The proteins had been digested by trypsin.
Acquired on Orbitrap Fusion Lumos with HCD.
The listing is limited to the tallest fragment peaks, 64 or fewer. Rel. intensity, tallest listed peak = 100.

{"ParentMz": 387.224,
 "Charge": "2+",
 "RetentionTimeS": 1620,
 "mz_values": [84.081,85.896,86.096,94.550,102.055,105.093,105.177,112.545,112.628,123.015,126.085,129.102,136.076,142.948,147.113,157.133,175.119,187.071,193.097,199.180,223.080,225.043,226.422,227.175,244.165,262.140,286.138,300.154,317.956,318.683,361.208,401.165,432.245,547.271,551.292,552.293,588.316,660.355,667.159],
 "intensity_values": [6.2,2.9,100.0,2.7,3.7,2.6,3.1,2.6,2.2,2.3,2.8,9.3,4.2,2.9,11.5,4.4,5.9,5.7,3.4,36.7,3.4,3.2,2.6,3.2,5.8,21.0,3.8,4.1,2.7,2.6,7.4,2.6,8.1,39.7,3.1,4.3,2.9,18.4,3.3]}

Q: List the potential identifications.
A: LLDAVDK
Reliability: 0.99

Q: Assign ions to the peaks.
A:
| m/z | ion |
|---|---|
| 147.113 | y1 |
| 262.140 | y2 |
| 361.208 | y3 |
| 432.245 | y4 |
| 547.271 | y5 |
| 660.355 | y6 |
| 227.175 | b2 |
| 129.102 | y1-H2O |
| 199.180 | a2 |
| 187.071 | internal DA |
| 286.138 | internal DAV |
| 300.154 | internal LDA |
| 401.165 | internal DAVD |
| 84.081 | imm(K-NH3) |
| 86.096 | imm(L/I) |

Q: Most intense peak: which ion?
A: The signal at m/z 86.096 corresponds to imm(L/I), namely the immonium ion of leucine or isoleucine.

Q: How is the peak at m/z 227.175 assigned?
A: The ion at m/z 227.175 is b2, corresponding to the first 2 residues (LL), charge 1+.